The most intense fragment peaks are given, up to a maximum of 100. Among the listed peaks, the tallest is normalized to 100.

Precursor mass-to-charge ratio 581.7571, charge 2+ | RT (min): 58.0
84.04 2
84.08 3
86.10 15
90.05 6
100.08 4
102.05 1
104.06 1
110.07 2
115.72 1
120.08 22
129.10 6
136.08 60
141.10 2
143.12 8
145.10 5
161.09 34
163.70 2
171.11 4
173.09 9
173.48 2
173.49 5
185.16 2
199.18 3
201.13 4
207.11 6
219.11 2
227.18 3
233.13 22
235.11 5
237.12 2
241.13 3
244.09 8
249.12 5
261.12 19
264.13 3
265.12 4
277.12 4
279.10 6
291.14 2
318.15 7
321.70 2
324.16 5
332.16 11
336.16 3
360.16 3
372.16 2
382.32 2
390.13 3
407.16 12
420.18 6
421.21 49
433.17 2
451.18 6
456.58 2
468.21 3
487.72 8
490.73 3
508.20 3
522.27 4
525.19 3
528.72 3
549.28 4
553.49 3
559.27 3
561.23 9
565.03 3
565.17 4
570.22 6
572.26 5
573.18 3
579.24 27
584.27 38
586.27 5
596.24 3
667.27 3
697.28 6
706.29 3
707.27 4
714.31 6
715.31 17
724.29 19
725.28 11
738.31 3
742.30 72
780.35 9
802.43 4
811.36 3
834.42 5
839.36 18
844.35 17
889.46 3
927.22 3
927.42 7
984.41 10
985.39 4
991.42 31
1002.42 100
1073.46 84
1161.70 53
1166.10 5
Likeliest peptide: ATYDQYPYAA
Confidence: very strong, 99%
Lower-ranked matches: none found
Modifications: none; Formula: C54H71N11O18; Monoisotopic mass: 1161.4979 Da; Precursor mass error: +1.5 ppm; Share of listed intensity explained: 66%; Backbone bonds with an ion: 8 of 9; Source protein: RNA-binding protein 38 (RBM38, Q9H0Z9); Residues: 185-194
Ion assignments: 90.05 [y1]; 161.09 [y2]; 324.16 [y3]; 421.21 [y4]; 584.27 [y5]; 173.09 [b2]; 336.16 [b3]; 451.18 [b4]; 579.24 [b5]; 742.30 [b6]; 839.36 [b7]; 1002.42 [b8]; 1073.46 [b9]; 318.15 [b3-H2O]; 433.17 [b4-H2O]; 561.23 [b5-H2O]; 724.29 [b6-H2O]; 725.28 [b6-NH3]; 984.41 [b8-H2O]; 985.39 [b8-NH3]; 145.10 [a2]; 714.31 [a6]; 811.36 [a7]; 207.11 [YA-CO internal]; 233.13 [YP-CO internal]; 235.11 [YA internal]; 237.12 [TY-CO internal]; 244.09 [DQ internal]; 261.12 [YP internal]; 265.12 [TY internal]; 279.10 [YD internal]; 332.16 [PYA internal]; 407.16 [YDQ internal]; 508.20 [TYDQ internal]; 570.22 [YDQY internal]; 84.04 [immonium Q-NH3]; 136.08 [immonium Y]

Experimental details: Sample source (organism): Homo sapiens. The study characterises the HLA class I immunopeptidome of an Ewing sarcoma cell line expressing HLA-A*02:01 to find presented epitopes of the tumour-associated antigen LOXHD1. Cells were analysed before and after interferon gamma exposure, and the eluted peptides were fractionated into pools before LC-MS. Experimental condition: run type: fraction series; strain: SK-N-MC expressing HLA-A*02:01; material: cells; health: Ewing sarcoma; treatment: untreated; extract: HLA class I peptides (bb7.2 immunoprecipitation); fraction: 4. The analysis was done without digesting the sample with a protease. Run on Orbitrap Fusion.